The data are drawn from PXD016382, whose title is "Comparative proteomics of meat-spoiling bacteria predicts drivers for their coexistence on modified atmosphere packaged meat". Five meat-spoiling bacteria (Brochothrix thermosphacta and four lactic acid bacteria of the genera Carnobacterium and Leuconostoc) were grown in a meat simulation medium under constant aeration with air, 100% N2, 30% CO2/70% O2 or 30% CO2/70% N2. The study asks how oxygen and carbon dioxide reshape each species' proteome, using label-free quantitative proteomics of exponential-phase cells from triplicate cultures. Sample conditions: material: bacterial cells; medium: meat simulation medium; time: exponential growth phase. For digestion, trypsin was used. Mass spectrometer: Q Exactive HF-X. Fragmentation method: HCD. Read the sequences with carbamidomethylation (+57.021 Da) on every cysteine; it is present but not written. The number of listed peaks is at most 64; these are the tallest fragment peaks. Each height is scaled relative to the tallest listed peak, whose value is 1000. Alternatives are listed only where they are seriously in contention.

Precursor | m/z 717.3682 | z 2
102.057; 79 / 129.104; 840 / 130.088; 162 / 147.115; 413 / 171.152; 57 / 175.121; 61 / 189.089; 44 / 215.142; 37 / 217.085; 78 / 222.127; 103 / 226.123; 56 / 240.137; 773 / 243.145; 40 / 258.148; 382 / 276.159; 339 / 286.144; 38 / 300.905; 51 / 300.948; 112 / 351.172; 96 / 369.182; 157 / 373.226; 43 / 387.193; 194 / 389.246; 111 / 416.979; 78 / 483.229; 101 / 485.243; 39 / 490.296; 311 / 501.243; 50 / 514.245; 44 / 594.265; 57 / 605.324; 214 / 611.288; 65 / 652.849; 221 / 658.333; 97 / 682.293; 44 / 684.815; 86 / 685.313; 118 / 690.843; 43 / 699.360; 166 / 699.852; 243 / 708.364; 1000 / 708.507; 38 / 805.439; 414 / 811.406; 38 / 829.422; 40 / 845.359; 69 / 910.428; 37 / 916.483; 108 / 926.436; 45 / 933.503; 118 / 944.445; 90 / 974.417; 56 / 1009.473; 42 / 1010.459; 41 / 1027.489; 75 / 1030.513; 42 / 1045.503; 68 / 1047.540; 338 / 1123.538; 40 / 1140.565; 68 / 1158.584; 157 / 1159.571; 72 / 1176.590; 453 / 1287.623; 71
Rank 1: EKENQSLDTIEK
Conf.: 0.99
Other contenders: none close
PTMs: none; Formula: C59H100N16O25; Precursor mass error: +12.1 ppm; Bond coverage: 10 of 11; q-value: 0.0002; From protein: GTP diphosphokinase (RAK27_05020, A0AAW9JR63); Position in protein: 562-573; Organism: Carnobacterium maltaromaticum; Precursor neutral mass: 1432.722 Da
Peak identities: 708.364 -> precursor-H2O++, 129.104 -> y1-H2O, 240.137 -> b2-H2O, 1176.590 -> y10, 805.439 -> y7, 147.115 -> y1, 258.148 -> b2, 276.159 -> y2, 1047.540 -> y9, 490.296 -> y4, 652.849 -> y11++, 605.324 -> y5, 387.193 -> b3, 130.088 -> y1-NH3, 1158.584 -> b10, 369.182 -> b3-H2O, 933.503 -> y8, 389.246 -> y3, 916.483 -> y8-NH3, 483.229 -> b4-H2O, 944.445 -> b8, 102.057 -> a1, 217.085 -> DT internal, 1027.489 -> b9-H2O, 1159.571 -> y10-NH3, 1287.623 -> b11, 1140.565 -> b10-H2O, 1045.503 -> b9, 611.288 -> b5-H2O, 501.243 -> b4, 926.436 -> b8-H2O, 189.089 -> DT-CO internal, 514.245 -> b9-H2O++, 1030.513 -> y9-NH3, 829.422 -> b7, 811.406 -> b7-H2O, 215.142 -> TI internal